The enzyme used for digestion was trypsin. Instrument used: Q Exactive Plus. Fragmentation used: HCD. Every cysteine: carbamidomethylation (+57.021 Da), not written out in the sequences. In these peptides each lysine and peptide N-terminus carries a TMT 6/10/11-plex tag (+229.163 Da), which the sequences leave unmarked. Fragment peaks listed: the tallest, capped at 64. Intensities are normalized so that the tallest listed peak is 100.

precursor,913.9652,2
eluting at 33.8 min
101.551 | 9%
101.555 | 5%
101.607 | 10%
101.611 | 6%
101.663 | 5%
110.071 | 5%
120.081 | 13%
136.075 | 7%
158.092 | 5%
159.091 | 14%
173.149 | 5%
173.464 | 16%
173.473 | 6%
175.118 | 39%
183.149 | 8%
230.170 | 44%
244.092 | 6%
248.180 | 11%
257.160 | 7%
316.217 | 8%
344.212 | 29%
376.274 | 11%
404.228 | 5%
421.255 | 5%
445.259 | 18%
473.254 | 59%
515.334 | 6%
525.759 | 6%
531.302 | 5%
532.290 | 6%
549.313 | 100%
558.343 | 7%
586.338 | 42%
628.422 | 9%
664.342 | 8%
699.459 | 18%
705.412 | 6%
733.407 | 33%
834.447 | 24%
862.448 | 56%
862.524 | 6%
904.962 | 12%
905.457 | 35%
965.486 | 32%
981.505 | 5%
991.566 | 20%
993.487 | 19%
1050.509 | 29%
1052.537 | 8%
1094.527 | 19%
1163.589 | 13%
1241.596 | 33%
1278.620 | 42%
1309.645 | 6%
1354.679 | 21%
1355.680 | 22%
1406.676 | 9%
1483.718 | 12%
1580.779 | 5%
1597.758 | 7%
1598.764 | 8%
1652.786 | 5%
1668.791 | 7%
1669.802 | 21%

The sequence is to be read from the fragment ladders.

The precursor is at m/z 913.9652, its charge is 2+, and its neutral mass is 1825.916 Da.

For the y series, read from the C-terminus and start from water plus a proton (19.018):
y1 175.118: +156.100 = R
y3 421.255: +246.137 = perhaps F + V (order unknown)
y4 549.313: +128.058 = Q
y5 664.342: +115.029 = D
y7 834.447: +170.105 = perhaps A + V, or G + L/I (order unknown)
y8 965.486: +131.039 = M
y9 1094.527: +129.041 = E
y10 1241.596: +147.069 = F
y11 1354.679: +113.083 = L/I
y12 1483.718: +129.039 = E
Between the last y ion and the whole peptide (MH+): 343.21 = N with the terminal +229.16

Reading the b ions from the N-terminus, with a proton (1.007) as the start:
b1 344.212: +343.205 = N with the terminal +229.16
b2 473.254: +129.042 = E
b3 586.338: +113.084 = L/I
b4 733.407: +147.069 = F
b5 862.448: +129.041 = E
b6 993.487: +131.039 = M
b7 1050.509: +57.022 = G
b8 1163.589: +113.080 = L/I
b9 1278.620: +115.031 = D
b10 1406.676: +128.056 = Q
(MH+ - H2O) less the final b ion: 402.24 = a gap, not read here

These singly charged ions give only part of the sequence: NELFEMGLDQ<gap 246.137>R. Each L may be isoleucine.

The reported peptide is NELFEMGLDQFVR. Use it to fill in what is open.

246.137: FV, 246.137 by calculation
Its calculated mass is 1825.924 Da, and the precursor gives 1825.916.

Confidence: 0.99
Annotation: y1+ (175.12) | y3+ (421.26) | y4+ (549.31) | y5+ (664.34) | y7+ (834.45) | y8+ (965.49) | y9+ (1094.53) | y10+ (1241.60) | y11+ (1354.68) | y12+ (1483.72) | b1+ (344.21) | b2+ (473.25) | b3+ (586.34) | b4+ (733.41) | b5+ (862.45) | b6+ (993.49) | b7+ (1050.51) | b8+ (1163.59) | b9+ (1278.62) | b10+ (1406.68) | y1-NH3+ (158.09) | y2-NH3+ (257.16) | y3-NH3+ (404.23) | y4-H2O+ (531.30) | y4-NH3+ (532.29) | a1+ (316.22) | a2+ (445.26) | a3+ (558.34) | a4+ (705.41) | parent-H2O++ (904.96) | parent-NH3++ (905.46) | internal-DQ (244.09) | immonium F (120.08) | tag ion (230.17) | y11+ iso1 (1355.68)